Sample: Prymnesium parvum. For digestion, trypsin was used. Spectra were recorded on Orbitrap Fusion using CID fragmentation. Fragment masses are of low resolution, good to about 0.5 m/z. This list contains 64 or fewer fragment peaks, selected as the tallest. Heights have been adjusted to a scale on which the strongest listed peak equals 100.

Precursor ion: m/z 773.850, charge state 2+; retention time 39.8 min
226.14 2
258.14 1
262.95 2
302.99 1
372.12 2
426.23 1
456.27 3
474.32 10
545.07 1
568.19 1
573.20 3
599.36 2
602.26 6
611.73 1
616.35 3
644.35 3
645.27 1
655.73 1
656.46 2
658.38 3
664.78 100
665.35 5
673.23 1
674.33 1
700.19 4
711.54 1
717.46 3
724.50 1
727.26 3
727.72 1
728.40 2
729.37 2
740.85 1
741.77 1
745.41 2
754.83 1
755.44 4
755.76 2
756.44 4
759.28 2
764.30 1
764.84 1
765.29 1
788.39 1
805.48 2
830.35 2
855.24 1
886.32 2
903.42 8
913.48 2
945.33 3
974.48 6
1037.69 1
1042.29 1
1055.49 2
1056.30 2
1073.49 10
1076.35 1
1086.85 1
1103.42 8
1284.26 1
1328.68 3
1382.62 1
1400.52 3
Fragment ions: {"474.32": "y4", "602.26": "y5", "717.46": "y6", "903.42": "y8", "974.48": "y9", "1103.42": "y10", "1328.68": "y12", "664.78": "y12^2", "573.20": "b5", "644.35": "b6", "945.33": "b9", "1073.49": "b10", "1400.52": "b13", "456.27": "y4-H2O", "1056.30": "b10-NH3", "645.27": "b6 M+1"}
Rank 1: FAPQEADADQPTEK (99%)
Theoretical neutral mass: 1545.6947 Da; Matched intensity: 67%; Bond coverage: 8 of 13; Protein's organism: Prymnesium parvum